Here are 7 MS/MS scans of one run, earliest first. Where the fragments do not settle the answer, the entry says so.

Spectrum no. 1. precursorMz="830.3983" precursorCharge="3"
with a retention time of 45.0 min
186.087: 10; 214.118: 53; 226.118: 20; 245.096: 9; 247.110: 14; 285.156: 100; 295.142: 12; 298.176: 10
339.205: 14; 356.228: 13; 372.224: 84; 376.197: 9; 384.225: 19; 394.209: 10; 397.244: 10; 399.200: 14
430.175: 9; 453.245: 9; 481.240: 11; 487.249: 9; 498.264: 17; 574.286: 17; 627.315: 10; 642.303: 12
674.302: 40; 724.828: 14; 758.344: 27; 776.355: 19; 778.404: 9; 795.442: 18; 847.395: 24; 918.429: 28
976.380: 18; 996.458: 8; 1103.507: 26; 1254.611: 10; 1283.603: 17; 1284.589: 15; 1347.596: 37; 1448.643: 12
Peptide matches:
  VNAVNPTVVMTPM[+31.9898]GQAAW[+15.9949]SDPQK 0.40
Assigned peaks: 186.09 -> int NA | 214.12 -> b2 | 226.12 -> int PQ | 285.16 -> b3 | 298.18 -> int PTV | 356.23 -> a4 | 372.22 -> y3 | 384.23 -> b4 | 397.24 -> int PTVV | 399.20 -> int NAVN | 481.24 -> b5-NH3 | 487.25 -> y4 | 498.26 -> b5 | 574.29 -> y5 | 758.34 -> y6-H2O | 776.36 -> y6 | 778.40 -> b8-NH3 | 795.44 -> b8 | 847.40 -> y7 | 918.43 -> y8 | 996.46 -> y18^2+ | 1103.51 -> y10

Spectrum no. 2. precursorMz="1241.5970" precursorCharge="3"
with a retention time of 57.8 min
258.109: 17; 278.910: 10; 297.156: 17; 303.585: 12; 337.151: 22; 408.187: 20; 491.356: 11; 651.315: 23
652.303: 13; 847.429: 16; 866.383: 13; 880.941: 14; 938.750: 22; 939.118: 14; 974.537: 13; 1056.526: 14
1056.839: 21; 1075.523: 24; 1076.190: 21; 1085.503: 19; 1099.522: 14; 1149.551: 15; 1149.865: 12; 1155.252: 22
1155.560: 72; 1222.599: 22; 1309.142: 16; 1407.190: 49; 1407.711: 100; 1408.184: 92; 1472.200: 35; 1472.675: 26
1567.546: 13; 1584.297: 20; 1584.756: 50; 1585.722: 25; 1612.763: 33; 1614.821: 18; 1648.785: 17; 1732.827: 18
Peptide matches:
  EQPAAGPGAEPVC[+71.0371]GPAETARPPVPAVDFGNTQEAYR with an M+2 precursor 0.60
Assigned peaks: 258.11 -> b2 | 297.16 -> int QPA | 337.15 -> b3-H2O | 408.19 -> b4-H2O | 651.32 -> b7 | 880.94 -> y16^2+ | 1085.50 -> y9 | 1309.14 -> y24^2+ | 1407.19 -> y26^2+ | 1612.76 -> y31^2+

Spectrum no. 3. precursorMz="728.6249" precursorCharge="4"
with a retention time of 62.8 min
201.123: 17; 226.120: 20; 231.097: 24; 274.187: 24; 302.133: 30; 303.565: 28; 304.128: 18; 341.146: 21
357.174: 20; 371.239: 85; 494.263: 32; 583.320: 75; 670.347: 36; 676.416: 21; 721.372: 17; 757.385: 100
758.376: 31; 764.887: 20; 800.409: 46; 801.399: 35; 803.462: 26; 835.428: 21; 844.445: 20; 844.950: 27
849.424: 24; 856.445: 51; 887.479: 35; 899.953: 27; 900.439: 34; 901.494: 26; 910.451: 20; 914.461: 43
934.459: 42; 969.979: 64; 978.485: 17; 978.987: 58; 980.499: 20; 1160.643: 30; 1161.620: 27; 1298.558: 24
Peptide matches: no reliable match

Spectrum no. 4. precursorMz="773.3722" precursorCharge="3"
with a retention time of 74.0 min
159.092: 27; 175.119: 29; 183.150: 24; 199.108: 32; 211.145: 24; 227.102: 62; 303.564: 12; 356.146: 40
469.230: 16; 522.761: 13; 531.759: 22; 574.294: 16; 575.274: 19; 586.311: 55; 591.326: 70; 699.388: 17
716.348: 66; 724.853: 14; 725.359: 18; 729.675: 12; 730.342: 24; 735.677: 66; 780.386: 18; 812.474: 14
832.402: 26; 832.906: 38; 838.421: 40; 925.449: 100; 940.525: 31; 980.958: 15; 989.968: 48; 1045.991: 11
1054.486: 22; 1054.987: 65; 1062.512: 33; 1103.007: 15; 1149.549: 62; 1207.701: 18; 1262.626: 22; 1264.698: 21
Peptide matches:
  LPEEWSQWLSHSGW[+3.9949]PGYVR 0.90
Assigned peaks: 159.09 -> immonium W | 175.12 -> y1 | 183.15 -> a2 | 199.11 -> int PE-CO | 211.15 -> b2 | 227.10 -> int PE | 356.15 -> int PEE | 469.23 -> b4 | 522.76 -> y9-H2O^2+ | 531.76 -> y9^2+ | 574.29 -> y5-NH3 | 575.27 -> y10^2+ | 591.33 -> y5 | 716.35 -> y12-NH3^2+ | 724.85 -> y12^2+ | 725.36 -> y12^2+ isotope | 735.68 -> y18^3+ | 832.40 -> y14^2+ | 832.91 -> y14^2+ isotope | 838.42 -> y7 | 925.45 -> y8 | 980.96 -> y16-H2O^2+ | 989.97 -> y16^2+ | 1054.49 -> y17^2+ | 1062.51 -> y9 | 1103.01 -> y18^2+ | 1149.55 -> y10 | 1262.63 -> y11

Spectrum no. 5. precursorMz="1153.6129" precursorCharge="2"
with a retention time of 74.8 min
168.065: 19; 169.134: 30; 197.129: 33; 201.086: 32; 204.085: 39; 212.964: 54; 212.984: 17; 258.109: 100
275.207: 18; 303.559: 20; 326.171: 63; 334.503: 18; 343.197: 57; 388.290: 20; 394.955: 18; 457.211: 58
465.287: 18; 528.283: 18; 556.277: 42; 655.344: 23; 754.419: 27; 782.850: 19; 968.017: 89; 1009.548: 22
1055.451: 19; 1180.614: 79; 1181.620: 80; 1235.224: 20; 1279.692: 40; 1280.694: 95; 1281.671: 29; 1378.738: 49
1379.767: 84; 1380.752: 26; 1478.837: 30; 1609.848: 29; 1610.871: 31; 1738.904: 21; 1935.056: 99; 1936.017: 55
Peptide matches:
  AEGIPVEMVVVGDDSAFTVLKK with an M+2 precursor 0.90
Assigned peaks: 201.09 -> b2 | 258.11 -> b3 | 275.21 -> y2 | 326.17 -> int PVE | 388.29 -> y3 | 457.21 -> int PVEM | 556.28 -> int PVEMV | 655.34 -> int PVEMVV | 1180.61 -> y11 | 1181.62 -> b12 | 1279.69 -> y12 | 1280.69 -> y12 isotope | 1378.74 -> y13

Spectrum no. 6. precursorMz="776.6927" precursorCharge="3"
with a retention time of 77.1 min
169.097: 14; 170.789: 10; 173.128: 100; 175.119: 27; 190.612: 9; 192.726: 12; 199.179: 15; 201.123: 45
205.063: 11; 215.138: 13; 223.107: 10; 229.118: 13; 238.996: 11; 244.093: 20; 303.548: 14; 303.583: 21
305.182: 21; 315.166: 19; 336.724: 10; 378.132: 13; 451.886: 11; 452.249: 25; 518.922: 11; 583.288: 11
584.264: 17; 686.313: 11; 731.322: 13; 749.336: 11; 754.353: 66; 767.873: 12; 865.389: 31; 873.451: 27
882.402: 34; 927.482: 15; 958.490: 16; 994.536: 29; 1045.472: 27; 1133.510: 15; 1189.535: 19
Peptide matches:
  SISANEFLEFGSYQGNMFGTK with an M+1 precursor 0.90
Assigned peaks: 173.13 -> a2 | 201.12 -> b2 | 244.09 -> int NE | 305.18 -> y3 | 452.25 -> y4 | 583.29 -> y5 | 584.26 -> b6-H2O | 749.34 -> b7 | 754.35 -> y7 | 865.39 -> y8-NH3 | 882.40 -> y8 | 1045.47 -> y9 | 1189.54 -> y11

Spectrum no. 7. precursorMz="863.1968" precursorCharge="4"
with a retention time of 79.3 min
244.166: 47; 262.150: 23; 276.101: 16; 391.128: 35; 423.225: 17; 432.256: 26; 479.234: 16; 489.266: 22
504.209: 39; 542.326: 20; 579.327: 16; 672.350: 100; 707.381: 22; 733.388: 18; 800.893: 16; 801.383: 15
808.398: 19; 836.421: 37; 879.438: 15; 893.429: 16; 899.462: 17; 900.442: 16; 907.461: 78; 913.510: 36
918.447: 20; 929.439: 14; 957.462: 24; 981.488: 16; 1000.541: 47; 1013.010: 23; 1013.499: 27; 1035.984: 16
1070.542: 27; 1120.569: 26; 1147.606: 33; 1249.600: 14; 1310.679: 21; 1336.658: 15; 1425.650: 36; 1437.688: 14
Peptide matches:
  M[+15.9949]QDLPPIDLSLVNKDEEAIYFSGNSLGLQPK with an M+2 precursor 0.85
Assigned peaks: 244.17 -> y2 | 276.10 -> b2 | 391.13 -> b3 | 423.23 -> int DLPP | 504.21 -> b4 | 542.33 -> y5 | 913.51 -> y9 | 1000.54 -> y10 | 1013.01 -> b18^2+ | 1147.61 -> y11 | 1310.68 -> y12

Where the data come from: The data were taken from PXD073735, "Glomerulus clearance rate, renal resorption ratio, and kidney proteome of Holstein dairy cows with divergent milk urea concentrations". The sample was obtained from Bos taurus. Sample conditions: strain: German Holstein; material: kidney cortex and medulla; medium: total mixed ration, 15% crude protein. Cleavage enzyme: trypsin. MS instrument: Q Exactive HF.